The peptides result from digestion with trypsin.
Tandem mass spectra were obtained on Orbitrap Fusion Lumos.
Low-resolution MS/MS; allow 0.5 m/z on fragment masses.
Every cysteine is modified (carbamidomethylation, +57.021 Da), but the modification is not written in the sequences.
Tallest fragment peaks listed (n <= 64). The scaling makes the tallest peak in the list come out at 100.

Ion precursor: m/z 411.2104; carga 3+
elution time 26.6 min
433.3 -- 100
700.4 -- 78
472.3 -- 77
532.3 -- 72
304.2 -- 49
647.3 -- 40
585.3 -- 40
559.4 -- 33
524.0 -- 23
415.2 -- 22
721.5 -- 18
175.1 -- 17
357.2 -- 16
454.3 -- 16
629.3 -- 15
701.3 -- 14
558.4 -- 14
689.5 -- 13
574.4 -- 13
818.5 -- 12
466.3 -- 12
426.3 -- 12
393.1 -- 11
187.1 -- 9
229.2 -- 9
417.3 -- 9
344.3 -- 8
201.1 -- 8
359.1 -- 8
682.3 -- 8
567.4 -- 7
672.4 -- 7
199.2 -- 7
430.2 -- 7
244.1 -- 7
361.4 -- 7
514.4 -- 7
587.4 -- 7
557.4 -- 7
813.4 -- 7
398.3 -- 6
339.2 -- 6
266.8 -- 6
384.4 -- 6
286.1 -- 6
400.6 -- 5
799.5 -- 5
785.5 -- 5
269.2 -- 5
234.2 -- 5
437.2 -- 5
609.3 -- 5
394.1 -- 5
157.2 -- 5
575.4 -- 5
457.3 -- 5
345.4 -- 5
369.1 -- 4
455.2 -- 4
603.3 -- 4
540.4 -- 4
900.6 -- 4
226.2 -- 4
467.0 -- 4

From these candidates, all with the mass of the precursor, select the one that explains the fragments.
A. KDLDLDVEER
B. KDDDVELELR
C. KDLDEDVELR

A, that is, KDLDLDVEER.

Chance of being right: 0.99
Ion assignments: 157.2 y1-H2O | 175.1 y1 | 226.2 b2-H2O | 244.1 b2 | 286.1 y2-H2O | 304.2 y2 | 339.2 b3-H2O | 357.2 b3 | 415.2 y3-H2O | 433.3 y3 | 454.3 b4-H2O | 472.3 b4 | 532.3 y4 | 585.3 b5 | 629.3 y5-H2O | 647.3 y5 | 682.3 b6-H2O | 700.4 b6 | 701.3 b6 isotope | 799.5 b7